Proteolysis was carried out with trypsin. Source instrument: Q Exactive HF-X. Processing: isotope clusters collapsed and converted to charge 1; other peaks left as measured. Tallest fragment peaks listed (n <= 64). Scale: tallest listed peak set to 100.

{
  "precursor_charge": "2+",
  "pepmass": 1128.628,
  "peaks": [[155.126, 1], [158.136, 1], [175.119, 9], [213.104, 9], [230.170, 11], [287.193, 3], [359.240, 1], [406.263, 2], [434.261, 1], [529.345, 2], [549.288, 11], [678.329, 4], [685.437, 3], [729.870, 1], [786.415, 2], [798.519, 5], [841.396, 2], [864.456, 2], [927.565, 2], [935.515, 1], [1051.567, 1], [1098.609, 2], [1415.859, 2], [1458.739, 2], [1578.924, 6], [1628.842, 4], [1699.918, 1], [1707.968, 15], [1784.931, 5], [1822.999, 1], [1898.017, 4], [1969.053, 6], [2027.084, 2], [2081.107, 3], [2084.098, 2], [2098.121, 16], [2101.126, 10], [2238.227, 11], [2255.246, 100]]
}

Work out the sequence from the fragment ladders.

Given a precursor m/z of 1128.628 and a charge of 2+, the neutral mass equals 2255.241 Da.

y series (read from the C-terminus; start 19.018, water plus a proton):
y1 175.119: +156.101 = R
y3 359.240: +184.121 = a mass that would fit A + L/I
y5 529.345: +170.105 = a mass that would fit A + V, or G + L/I
y? 685.437: +156.092 = a mass that would fit R, or G + V
y? 798.519: +113.082 = L/I
y? 927.565: +129.046 = E
y? 1415.859: +488.294 = a mass that would fit K(+229.16) + M
y? 1578.924: +163.065 = Y
y? 1707.968: +129.044 = E
y? 1822.999: +115.031 = D
Gap from the last y ion to MH+: 433.25 = a mass that would fit F + G, after taking off the terminal +229.16

b ladder, read from the N-terminal end, beginning with a proton (1.007):
b1 287.193: +286.186 = G with the terminal +229.16
b2 434.261: +147.068 = F
b3 549.288: +115.027 = D
b4 678.329: +129.041 = E
b5 841.396: +163.067 = Y
b? 1458.739: +617.343 = an open gap
b? 1628.842: +170.103 = a mass that would fit A + V, or G + L/I
b? 1784.931: +156.089 = a mass that would fit R, or G + V
b? 1898.017: +113.086 = L/I
b? 1969.053: +71.036 = A
End of the b ladder to MH+ - H2O: 269.19 = a mass that would fit L/I + R

From b 1628.842, y 685.437 and the neutral mass: 57.02 = G
From b 1628.842, y 529.345 and the neutral mass: 99.07 = V
From b 1784.931, y 529.345 and the neutral mass: 57.02 = G
From b 1969.053, y 175.119 and the neutral mass: 113.08 = L/I

What the steps support is [+229.1629]-GFDEY<488.294>ELGVGLALR; they leave the rest open. L stands for leucine or isoleucine, which have the same mass.

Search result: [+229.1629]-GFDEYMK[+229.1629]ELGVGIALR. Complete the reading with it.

488.294: MK[+229.1629], 488.298 by calculation
Peptide mass: 2255.239 Da (calculated).

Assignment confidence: near certain, 99%
Labelled peaks: 175.12 -> y1, 230.17 -> cleaved tag, 287.19 -> b1, 359.24 -> y3, 406.26 -> a2, 434.26 -> b2, 529.35 -> y5, 549.29 -> b3, 678.33 -> b4, 685.44 -> y7, 729.87 -> b8++, 786.42 -> b9++, 798.52 -> y8, 841.40 -> b5, 864.46 -> b11++, 927.57 -> y9, 1415.86 -> y11, 1458.74 -> b8, 1578.92 -> y12, 1628.84 -> b10, 1707.97 -> y13, 1784.93 -> b12, 1823.00 -> y14, 1898.02 -> b13, 1969.05 -> b14